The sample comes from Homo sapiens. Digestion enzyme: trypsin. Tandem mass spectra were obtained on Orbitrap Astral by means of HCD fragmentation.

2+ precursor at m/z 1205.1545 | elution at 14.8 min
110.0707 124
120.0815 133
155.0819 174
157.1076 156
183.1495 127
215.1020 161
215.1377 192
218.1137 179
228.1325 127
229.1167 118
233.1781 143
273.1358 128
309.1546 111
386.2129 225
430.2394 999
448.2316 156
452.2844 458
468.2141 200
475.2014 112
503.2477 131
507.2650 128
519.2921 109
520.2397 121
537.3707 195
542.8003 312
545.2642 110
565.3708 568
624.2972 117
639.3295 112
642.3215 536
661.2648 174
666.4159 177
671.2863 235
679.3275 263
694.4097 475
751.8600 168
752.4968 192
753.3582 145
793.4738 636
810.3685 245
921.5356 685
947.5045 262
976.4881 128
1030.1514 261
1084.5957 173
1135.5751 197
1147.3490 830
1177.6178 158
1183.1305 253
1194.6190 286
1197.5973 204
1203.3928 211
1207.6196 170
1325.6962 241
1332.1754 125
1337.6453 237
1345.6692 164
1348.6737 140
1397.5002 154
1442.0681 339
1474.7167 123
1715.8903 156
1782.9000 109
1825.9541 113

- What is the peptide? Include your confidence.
  (+304.21)-FLEVQYLTGGLIEPDTPGR (very strong, 99%)

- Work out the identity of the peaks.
  y4 at 430.2394, y5 at 545.2642, y6 at 642.3215, y13 at 1325.6962, y16 at 1715.8903, b1 at 452.2844, b2 at 565.3708, b3 at 694.4097, b4 at 793.4738, b5 at 921.5356, b6 at 1084.5957, y1-H2O at 157.1076, y7-H2O at 753.3582, y12-H2O at 1194.6190, a2 at 537.3707, a3 at 666.4159, internal PG at 155.0819, internal LT at 215.1377, internal VQ at 228.1325, internal EV at 229.1167, internal EVQY at 520.2397, Imm-F at 120.0815

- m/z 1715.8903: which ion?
  Ion y16 is the peak at m/z 1715.8903: the last 16 residues (VQYLTGGLIEPDTPGR), charge 1+.

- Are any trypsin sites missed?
  Zero missed sites.

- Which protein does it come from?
  Plectin (PLEC, Q15149), residues 4524 to 4542.

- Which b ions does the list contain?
  b1, b2, b3, b4, b5 and b6.